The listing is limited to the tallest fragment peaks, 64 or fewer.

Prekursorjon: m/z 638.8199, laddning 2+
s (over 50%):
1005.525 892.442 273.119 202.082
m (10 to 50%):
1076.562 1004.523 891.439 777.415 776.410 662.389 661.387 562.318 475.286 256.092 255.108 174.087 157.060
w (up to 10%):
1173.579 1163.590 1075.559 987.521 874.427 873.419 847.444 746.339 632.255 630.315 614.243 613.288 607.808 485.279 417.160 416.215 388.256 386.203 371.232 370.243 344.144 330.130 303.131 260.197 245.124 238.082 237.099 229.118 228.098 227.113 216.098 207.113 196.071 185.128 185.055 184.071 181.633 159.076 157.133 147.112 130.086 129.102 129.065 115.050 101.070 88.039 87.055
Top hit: NSAIDDVSSQLK
Est. probability: 99%
Elemental formula: C52H89N15O22 | Termini: one end was not made by the enzyme
Peak assignments: 87.055 -> a1 | 88.039 -> imm. D | 101.070 -> imm. Q | 129.102 -> y1-H2O | 130.086 -> y1-NH3 | 147.112 -> y1 | 157.133 -> internal-AI-CO | 159.076 -> internal-SA | 174.087 -> a2 | 184.071 -> b2-H2O | 185.055 -> b2-NH3 | 185.128 -> internal-AI | 202.082 -> b2 | 216.098 -> internal-SQ | 229.118 -> internal-ID | 245.124 -> a3 | 255.108 -> b3-H2O | 256.092 -> b3-NH3 | 260.197 -> y2 | 273.119 -> b3 | 303.131 -> internal-SSQ | 330.130 -> internal-DDV | 344.144 -> internal-IDD | 370.243 -> y3-H2O | 371.232 -> y3-NH3 | 386.203 -> b4 | 388.256 -> y3 | 416.215 -> internal-SSQL | 417.160 -> internal-DDVS | 475.286 -> y4 | 562.318 -> y5 | 661.387 -> y6 | 776.410 -> y7 | 891.439 -> y8 | 1004.523 -> y9 | 1075.559 -> y10

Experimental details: Sample species: Arabidopsis thaliana. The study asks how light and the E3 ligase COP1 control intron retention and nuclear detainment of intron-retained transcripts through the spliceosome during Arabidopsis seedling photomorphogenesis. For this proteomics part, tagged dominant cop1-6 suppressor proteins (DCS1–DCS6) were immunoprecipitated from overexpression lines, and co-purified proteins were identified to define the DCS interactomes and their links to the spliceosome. The sample: genotype: DCS2 overexpression (YFP tag); treatment: immunoprecipitation bait DCS2 (YFP tag). The digestion used trypsin. Precursors were fragmented using HCD; instrument: Orbitrap Fusion.